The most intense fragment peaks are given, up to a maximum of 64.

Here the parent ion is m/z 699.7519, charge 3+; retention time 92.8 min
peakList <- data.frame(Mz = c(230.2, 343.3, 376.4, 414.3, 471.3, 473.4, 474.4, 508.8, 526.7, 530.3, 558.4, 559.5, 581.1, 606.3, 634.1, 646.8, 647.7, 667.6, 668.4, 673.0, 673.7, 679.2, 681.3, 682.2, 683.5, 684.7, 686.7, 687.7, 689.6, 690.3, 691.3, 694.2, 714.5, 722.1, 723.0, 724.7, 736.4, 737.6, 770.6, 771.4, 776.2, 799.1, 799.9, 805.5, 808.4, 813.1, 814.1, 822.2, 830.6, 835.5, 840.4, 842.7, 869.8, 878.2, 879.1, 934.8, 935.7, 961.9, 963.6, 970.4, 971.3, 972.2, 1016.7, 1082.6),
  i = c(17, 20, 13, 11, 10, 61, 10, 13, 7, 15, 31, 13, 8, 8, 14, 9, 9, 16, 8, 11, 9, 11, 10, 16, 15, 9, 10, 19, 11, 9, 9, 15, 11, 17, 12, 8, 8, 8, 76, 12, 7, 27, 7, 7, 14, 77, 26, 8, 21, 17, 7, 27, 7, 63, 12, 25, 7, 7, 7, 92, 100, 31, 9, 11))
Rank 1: (+229.16)-LAGSPPGSGQWK(+229.16)PK(+229.16) - firm, 99%
Precursor error: -0.6 ppm | Backbone bonds with an ion: 9 of 13 | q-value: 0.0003 | Protein match: Taperin (TPRN, Q4KMQ1) | Position in protein: 238-251 | Protein's organism: Homo sapiens | Order not shown by the fragments: P6-Q10
Fragment matches:
| m/z | ion |
|---|---|
| 813.1 | b12^2+ |
| 770.6 | y10^2+ |
| 878.2 | y13^2+ |
| 473.4 | y2 |
| 558.4 | b4 |
| 842.7 | y12^2+ |
| 830.6 | y3 |
| 343.3 | b1 |
| 722.1 | y9^2+ |
| 694.2 | p-H2O^3+ |
| 559.5 | b4 13C |
| 376.4 | y1 |
| 414.3 | b2 |
| 474.4 | y2 13C |
| 471.3 | b3 |
| 1016.7 | y4 |

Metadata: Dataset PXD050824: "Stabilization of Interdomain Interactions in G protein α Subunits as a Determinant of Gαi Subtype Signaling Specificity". Sample source (organism): Homo sapiens. Proteolytic enzyme: trypsin. The mass spectrometer used was Orbitrap Fusion, with CID as the fragmentation method. MS2 resolution: low (0.5 m/z tolerance).